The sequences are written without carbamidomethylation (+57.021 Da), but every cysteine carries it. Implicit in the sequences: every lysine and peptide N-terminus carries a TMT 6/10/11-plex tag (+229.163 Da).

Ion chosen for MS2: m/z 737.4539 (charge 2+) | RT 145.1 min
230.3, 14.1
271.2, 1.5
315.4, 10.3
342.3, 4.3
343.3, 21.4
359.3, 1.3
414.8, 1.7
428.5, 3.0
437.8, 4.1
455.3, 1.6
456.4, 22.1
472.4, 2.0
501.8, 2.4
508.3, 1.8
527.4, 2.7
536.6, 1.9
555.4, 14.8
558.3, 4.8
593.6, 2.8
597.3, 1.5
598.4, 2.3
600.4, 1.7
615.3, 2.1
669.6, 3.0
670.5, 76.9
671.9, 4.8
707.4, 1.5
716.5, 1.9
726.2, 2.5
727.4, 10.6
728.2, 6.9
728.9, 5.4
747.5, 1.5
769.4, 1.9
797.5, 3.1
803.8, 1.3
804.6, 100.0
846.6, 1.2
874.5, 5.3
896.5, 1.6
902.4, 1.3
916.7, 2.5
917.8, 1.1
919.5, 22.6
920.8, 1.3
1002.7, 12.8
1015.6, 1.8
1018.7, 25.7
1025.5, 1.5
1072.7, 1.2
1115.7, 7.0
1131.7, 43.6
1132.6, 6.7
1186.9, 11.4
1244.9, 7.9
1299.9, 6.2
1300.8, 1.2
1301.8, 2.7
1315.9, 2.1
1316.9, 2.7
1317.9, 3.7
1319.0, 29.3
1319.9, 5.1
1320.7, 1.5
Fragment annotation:
m/z 472.4: y(4)
m/z 804.6: y(7)
m/z 919.5: y(8)
m/z 1018.7: y(9)
m/z 1131.7: y(10)
m/z 343.3: b(1)
m/z 456.4: b(2)
m/z 555.4: b(3)
m/z 670.5: b(4)
m/z 727.4: b(5)
m/z 874.5: b(6)
m/z 1002.7: b(7)
m/z 1115.7: b(8)
m/z 1186.9: b(9)
m/z 1299.9: b(10)
m/z 342.3: y(3)-NH3
m/z 315.4: a(1)
m/z 428.5: a(2)
m/z 527.4: a(3)
m/z 1132.6: y(10) 13C
m/z 1300.8: b(10) 13C
Best candidate: ILVDGFQLALR (0.99)
PTMs: only the fixed ones
Formula: C66[13C]4H117N16[15N]O17
Monoisotopic mass: 1472.8918 Da
Error: +1.0 ppm
Intensity explained: 74%
Bond coverage: 10 of 10
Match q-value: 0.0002
Protein match: T-complex protein 1 subunit zeta 2 (PAPYR_10494, A0ABQ8U8P9)
Position in protein: 105-115
Taxon: Paratrimastix pyriformis

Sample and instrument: Taxon: Paratrimastix pyriformis. Protease for the digest: trypsin. Fragmentation was carried out by CID, with Orbitrap Fusion as the instrument. The fragment scans are low resolution (about ±0.5 m/z).